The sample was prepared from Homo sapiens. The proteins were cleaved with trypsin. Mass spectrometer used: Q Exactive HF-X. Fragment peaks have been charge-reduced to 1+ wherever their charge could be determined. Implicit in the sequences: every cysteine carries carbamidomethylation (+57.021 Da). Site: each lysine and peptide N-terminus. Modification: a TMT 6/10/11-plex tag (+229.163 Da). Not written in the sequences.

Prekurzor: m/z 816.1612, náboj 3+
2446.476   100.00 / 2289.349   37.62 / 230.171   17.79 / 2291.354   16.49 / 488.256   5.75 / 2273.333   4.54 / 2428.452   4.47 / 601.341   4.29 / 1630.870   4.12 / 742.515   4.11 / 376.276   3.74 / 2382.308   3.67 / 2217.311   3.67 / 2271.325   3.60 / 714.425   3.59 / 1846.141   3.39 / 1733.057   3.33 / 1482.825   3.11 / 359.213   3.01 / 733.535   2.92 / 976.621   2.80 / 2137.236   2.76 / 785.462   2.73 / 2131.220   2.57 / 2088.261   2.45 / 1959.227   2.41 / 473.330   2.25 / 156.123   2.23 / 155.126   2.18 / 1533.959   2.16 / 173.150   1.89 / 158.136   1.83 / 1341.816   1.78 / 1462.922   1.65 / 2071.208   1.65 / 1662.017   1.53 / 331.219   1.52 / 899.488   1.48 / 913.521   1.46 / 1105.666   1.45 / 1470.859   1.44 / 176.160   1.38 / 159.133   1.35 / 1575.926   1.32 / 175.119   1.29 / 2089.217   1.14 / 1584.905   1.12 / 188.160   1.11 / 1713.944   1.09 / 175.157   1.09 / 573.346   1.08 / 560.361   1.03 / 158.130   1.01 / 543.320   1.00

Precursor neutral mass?
The expression (m/z − 1.00728) × 3 evaluates to 2445.462 Da.

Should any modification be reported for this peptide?
Negative.

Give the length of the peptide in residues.
The peptide has 13 residues.

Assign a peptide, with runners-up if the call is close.
EEILAQAKENEKK
Reliability: confident

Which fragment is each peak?
230.171: intact tag, 331.219: a1, 359.213: b1, 376.276: y1, 488.256: b2, 573.346: a3, 601.341: b3, 714.425: b4, 733.535: y2, 785.462: b5, 913.521: b6, 976.621: y4, 1105.666: y5, 1341.816: b8, 1462.922: y6, 1470.859: b9, 1533.959: y7, 1584.905: b10, 1662.017: y8, 1713.944: b11, 1733.057: y9, 1846.141: y10, 1959.227: y11, 2071.208: b12, 2088.261: y12, 2446.476: parent